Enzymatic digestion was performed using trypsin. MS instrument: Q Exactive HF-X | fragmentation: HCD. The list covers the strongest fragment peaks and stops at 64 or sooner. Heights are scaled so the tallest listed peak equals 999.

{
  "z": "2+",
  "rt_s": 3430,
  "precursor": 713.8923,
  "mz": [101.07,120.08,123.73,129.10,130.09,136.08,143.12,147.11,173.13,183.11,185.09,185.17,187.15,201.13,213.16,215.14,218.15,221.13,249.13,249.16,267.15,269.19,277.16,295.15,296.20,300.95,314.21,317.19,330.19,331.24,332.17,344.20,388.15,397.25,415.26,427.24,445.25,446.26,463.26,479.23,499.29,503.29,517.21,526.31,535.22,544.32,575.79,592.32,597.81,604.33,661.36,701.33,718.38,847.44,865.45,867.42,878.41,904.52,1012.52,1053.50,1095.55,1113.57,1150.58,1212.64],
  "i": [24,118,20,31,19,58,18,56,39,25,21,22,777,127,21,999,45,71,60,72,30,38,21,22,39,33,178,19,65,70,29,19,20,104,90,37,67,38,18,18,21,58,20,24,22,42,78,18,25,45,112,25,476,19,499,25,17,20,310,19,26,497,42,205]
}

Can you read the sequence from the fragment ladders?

The 2+ precursor at m/z 713.8923 corresponds to a neutral mass of 1425.770 Da.

y ladder from the C-terminus, baseline water + proton = 19.018:
y1 147.11: +128.09 = K
y2 218.15: +71.04 = A
y3 331.24: +113.09 = L/I
y4 446.26: +115.02 = D
y5 503.29: +57.03 = G
y6 604.33: +101.04 = T
y7 661.36: +57.03 = G
y8 718.38: +57.02 = G
y9 865.45: +147.07 = F
y10 1012.52: +147.07 = F
y11 1113.57: +101.05 = T
y12 1212.64: +99.07 = V
Going from the last y ion to the whole peptide (MH+): 214.14 = tentatively L/I + T, order unknown

Beginning at a proton (1.007), read the b ions from the N-terminus:
b2 215.14: +214.13 = tentatively L/I + T, order unknown
b3 314.21: +99.07 = V
b4 415.26: +101.05 = T

So far the sequence reads <214.13>VTFFGGTGDLAK, with masses in place of the unread parts. L = Leu or Ile.

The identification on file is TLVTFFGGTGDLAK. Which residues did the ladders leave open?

214.13: TL, 214.132 by calculation
Calculated mass 1425.750 Da; observed 1425.770 Da.

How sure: very high, 99%
Peak assignments: 120.08 imm F; 129.10 y1-H2O; 130.09 y1-NH3; 147.11 y1; 185.17 internal LV-CO; 187.15 a2; 201.13 y2-NH3; 213.16 internal LV; 215.14 b2; 218.15 y2; 221.13 internal TF-CO; 249.13 internal TF; 267.15 internal FF-CO; 295.15 internal FF; 296.20 b3-H2O; 314.21 b3; 331.24 y3; 397.25 b4-H2O; 415.26 b4; 446.26 y4; 503.29 y5; 544.32 b5-H2O; 597.81 y12-H2O++; 604.33 y6; 661.36 y7; 718.38 y8; 847.44 y9-H2O; 865.45 y9; 1012.52 y10; 1095.55 y11-H2O; 1113.57 y11; 1212.64 y12